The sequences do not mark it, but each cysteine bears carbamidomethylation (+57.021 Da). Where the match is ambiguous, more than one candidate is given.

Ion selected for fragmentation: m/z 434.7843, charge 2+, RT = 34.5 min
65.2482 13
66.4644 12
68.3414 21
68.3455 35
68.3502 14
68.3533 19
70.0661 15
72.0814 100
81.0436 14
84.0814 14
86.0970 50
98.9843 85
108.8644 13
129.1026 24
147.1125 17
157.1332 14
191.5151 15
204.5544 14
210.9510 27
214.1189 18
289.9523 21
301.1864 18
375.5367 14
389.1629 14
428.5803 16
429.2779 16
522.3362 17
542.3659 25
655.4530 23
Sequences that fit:
1) GGVILKGPK, probability 0.99
PTMs: none
Elemental formula: C40H73N11O10
Calculated mass: 867.5542 Da
Mass error: -0.2 ppm
Share of listed intensity explained: 46%
Bond coverage: 5 of 8
Measured neutral mass: 867.554 Da
Matched peaks: 70.0661 imm P, 72.0814 imm V, 84.0814 imm K-NH3, 86.0970 imm L/I, 129.1026 y1-H2O, 147.1125 y1, 214.1189 b3, 301.1864 y3, 429.2779 y4, 542.3659 y5, 655.4530 y6

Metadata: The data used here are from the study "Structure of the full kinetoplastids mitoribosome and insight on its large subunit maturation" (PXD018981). The study covers Leishmania tarentolae and Trypanosoma cruzi cruzi. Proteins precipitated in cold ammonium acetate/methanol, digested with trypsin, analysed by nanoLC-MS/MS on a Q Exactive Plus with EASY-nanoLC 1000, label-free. Protease used: trypsin.